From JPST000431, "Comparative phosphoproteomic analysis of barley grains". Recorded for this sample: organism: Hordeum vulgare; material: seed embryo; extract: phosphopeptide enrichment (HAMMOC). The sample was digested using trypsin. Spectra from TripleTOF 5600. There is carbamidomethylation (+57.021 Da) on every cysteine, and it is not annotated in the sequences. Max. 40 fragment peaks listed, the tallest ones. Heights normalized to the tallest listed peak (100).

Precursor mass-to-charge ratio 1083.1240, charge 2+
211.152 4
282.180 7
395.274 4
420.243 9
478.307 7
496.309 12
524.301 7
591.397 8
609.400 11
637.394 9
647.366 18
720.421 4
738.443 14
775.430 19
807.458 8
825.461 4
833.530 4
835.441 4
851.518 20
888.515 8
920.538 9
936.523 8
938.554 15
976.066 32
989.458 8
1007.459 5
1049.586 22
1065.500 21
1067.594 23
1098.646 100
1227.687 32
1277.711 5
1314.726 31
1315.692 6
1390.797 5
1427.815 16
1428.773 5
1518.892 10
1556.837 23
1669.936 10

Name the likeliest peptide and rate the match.
LTPLAIELSEPIIQGGLTTAK
Confidence in the match: very strong

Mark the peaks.
y11 at 1098.65 | y12 at 1227.69 | y19 2+ at 976.07 | y13 at 1314.73 | y15 at 1556.84 | b10 at 1067.59 | b10-H2O at 1049.59 | b8 at 851.52 | y8 at 775.43 | y7 at 647.37 | y14 at 1427.82 | b9 at 938.55 | b7 at 738.44 | b5 at 496.31 | b6 at 609.40 | b14 at 1518.89 | y16 at 1669.94 | y4 at 420.24 | int. PLAIEL at 637.39 | b9-H2O at 920.54 | y9 at 888.52 | b6-H2O at 591.40 | int. PLA at 282.18 | b5-H2O at 478.31 | b12 at 1277.71 | b13 at 1390.80 | b7-H2O at 720.42

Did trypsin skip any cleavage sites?
It has none.

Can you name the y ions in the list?
y4, y7, y8, y9, y11, y12, y13, y14, y15, y16 and y19.